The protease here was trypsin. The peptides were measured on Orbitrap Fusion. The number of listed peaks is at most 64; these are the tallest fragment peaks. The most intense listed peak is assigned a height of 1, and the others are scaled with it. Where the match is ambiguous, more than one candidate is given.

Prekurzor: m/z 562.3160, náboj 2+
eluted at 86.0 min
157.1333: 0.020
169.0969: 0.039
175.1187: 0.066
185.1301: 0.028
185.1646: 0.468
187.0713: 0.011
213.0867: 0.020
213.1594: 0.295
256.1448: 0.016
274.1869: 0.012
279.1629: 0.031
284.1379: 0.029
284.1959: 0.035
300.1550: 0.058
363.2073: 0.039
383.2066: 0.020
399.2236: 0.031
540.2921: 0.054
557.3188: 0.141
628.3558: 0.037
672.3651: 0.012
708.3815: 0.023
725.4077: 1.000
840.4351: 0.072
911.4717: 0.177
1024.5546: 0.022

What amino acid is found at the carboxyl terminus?
The residue is arginine (R).

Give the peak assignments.
ion	m/z
internal LA-CO	157.13
internal PA	169.10
y1+	175.12
internal LA	185.13
a2+	185.16
internal AD	187.07
internal DP	213.09
b2+	213.16
internal PW-CO	256.14
y2+	274.19
internal PW	284.14
b3+	284.20
internal LAD	300.16
y6++	363.21
internal PWV	383.21
b4+	399.22
y4-NH3+	540.29
y4+	557.32
y5+	628.36
y6-NH3+	708.38
y6+	725.41
y7+	840.44
y8+	911.47
y9+	1024.55

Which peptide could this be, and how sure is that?
VLADPAPWVR, secure

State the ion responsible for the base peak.
m/z 725.4077 is due to y6+, that is, the last 6 residues (PAPWVR), charge 1+.